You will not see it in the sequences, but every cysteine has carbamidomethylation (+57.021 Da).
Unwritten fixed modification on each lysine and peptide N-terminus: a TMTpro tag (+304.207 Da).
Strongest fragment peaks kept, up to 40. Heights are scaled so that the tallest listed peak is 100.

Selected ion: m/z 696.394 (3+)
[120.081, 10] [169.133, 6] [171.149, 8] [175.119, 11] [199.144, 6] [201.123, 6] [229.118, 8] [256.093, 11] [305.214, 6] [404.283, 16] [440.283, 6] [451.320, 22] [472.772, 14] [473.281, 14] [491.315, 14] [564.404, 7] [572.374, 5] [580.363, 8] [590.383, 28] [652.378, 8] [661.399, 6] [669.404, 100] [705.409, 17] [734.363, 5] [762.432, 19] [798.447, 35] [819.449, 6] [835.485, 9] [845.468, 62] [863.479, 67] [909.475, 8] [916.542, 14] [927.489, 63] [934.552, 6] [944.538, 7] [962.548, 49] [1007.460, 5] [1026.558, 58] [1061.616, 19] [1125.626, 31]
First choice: VSVN[Deamidated]GTVVVEEPVGQLR (99%)
Modifications: deamidation on N4; Formula: C85[13C]7H156N22[15N]2O30; Share of listed intensity explained: 85%; Cleavages seen: 13 of 16; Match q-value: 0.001; From protein: Phosphoribosylformylglycinamidine synthase (Pfas, D4AB17); Organism: Rattus norvegicus; Observed mass: 2086.160 Da; Residues whose order the peaks leave open: P12-V13, G14-L16
Labelled peaks: 171.149 (internal VV-CO), 175.119 (y1+), 199.144 (internal VV), 201.123 (internal TV), 229.118 (internal VE), 305.214 (intact tag), 404.283 (b1+), 473.281 (y4+), 491.315 (b2+), 572.374 (b3-H2O+), 590.383 (b3+), 652.378 (y6-NH3+), 669.404 (y6+), 705.409 (b4+), 762.432 (b5+), 798.447 (y7+), 835.485 (a6+), 845.468 (b6-H2O+), 863.479 (b6+), 909.475 (y8-H2O+), 927.489 (y8+), 934.552 (a7+), 944.538 (b7-H2O+), 962.548 (b7+), 1026.558 (y9+), 1061.616 (b8+), 1125.626 (y10+)

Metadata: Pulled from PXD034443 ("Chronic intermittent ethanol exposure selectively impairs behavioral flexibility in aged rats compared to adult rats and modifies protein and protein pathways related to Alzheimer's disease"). The sample was taken from Rattus norvegicus. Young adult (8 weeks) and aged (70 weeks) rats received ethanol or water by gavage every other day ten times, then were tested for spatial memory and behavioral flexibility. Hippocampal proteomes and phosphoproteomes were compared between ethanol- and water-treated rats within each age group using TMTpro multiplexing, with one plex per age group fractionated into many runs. Experimental condition: material: hippocampus; time: aged (70 weeks old at start); tmt mix: ethanol gavage and water gavage rats; fraction: 17. For digestion, trypsin was used. Spectra were acquired on Q Exactive HF.